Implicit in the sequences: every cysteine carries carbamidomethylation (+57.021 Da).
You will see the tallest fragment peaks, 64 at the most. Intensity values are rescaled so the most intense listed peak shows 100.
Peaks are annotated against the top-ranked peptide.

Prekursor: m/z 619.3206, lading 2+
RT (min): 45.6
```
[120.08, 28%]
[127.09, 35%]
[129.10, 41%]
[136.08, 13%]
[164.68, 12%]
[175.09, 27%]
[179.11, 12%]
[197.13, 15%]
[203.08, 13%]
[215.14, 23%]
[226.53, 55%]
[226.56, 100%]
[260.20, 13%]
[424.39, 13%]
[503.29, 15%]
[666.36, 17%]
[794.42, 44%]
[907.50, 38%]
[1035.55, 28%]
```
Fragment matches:
503.29,y4
666.36,y5
794.42,y6
907.50,y7
1035.55,y8
203.08,b2
175.09,a2
136.08,imm. Y
Peptide: AMQIQYNITR
Match confidence: firm, 99%
Modified residues: none; Error: -1.5 ppm; Cleavages seen: 5 of 9; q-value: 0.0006; Precursor neutral mass: 1236.627 Da

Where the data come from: Organism(s): Fomitopsis pinicola. Proteolytic enzyme: trypsin. MS instrument: Orbitrap Exploris 480.